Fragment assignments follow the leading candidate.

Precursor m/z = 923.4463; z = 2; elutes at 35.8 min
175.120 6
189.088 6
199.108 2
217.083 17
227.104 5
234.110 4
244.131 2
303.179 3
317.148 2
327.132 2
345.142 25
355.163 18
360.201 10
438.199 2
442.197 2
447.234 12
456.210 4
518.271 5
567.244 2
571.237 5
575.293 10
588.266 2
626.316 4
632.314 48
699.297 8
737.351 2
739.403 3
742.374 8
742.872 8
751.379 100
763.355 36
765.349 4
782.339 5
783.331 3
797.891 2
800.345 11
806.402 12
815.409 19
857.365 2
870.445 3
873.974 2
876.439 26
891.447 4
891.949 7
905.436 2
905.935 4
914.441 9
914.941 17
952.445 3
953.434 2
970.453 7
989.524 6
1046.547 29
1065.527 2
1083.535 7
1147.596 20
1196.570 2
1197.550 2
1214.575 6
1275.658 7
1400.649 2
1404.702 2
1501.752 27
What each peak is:
175.120 y1 +R
303.179 y3 +GA
360.201 y4 +G
447.234 y5 +S
518.271 y6 +A
575.293 y7 +G
632.314 y8 +G
763.355 y9 +M
876.439 y10 +L
989.524 y11 +L
1046.547 y12 +G
1147.596 y13 +T
1275.658 y14 +Q
1404.702 y15 +E
1501.752 y16 +P
751.379 y16 2+
815.409 y17 2+ +Q
217.083 b2 +SE
345.142 b3 +Q
442.197 b4 +P
571.237 b5 +E
699.297 b6 +Q
800.345 b7 +T
857.365 b8 +G
970.453 b9 +L
1083.535 b10 +L
1214.575 b11 +M
742.374 y16-H2O 2+
742.872 y16-NH3 2+
806.402 y17-H2O 2+
327.132 b3-H2O
782.339 b7-H2O
952.445 b9-H2O
953.434 b9-NH3
1065.527 b10-H2O
1196.570 b11-H2O
1197.550 b11-NH3
189.088 a2
317.148 a3
914.441 precursor-H2O 2+
914.941 precursor-NH3 2+
199.108 int. PE-CO
227.104 int. PE
355.163 int. EQP
456.210 int. PEQT
626.316 int. PEQTGL
Best candidate: SEQPEQTGLLMGGASGGAR
Posterior probability: 99%
Formula: C74H124N24O29S
Theoretical neutral mass: 1844.8687 Da
Error: +5.1 ppm
Backbone bonds with an ion: 16 of 18
Species: Homo sapiens
Observed mass: 1844.878 Da
Order not fixed by the main ion series: S1-E2, G17-A18

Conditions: Taxon: Homo sapiens. Method used for fragmentation: HCD.